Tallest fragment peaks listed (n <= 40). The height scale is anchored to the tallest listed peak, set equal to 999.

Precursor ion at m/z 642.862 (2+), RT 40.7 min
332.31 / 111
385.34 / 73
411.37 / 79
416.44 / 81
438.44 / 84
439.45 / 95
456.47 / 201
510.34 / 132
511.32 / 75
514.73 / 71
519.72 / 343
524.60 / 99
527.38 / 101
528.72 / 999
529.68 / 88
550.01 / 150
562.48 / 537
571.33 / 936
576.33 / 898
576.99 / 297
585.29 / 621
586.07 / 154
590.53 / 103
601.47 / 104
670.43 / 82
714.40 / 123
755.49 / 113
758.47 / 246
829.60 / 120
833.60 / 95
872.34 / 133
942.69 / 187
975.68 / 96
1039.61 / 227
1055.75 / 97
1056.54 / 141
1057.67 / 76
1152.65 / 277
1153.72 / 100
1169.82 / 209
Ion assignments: 758.47 [y6]; 829.60 [y7 +A]; 1055.75 [y9 +II]; 528.72 [y9++]; 456.47 [b4]; 527.38 [b5 +A]; 1169.82 [b10]; 438.44 [b4-H2O]; 439.45 [b4-NH3]; 1039.61 [b9-NH3]; 942.69 [y8 or b8]
First choice: QTIIATEK[+57.0215]NIP
Match probability: 50%
Runners-up: QTIIATE[+57.0215]KNIP (prob. 20%); anything else (prob. 30%)
Observed mass: 1283.709 Da

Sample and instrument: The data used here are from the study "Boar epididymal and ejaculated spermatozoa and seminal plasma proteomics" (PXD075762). Species: Sus scrofa domesticus. The sample: strain: Pietrain; material: ejaculated spermatozoa; health: mature fertile; fraction: gel band 16; extract: SDS extraction, SDS-PAGE in-gel tryptic digest. Proteolysis was carried out with trypsin. Instrument: LTQ Orbitrap Velos; fragmentation: CID. The fragment scans are low resolution (about ±0.5 m/z).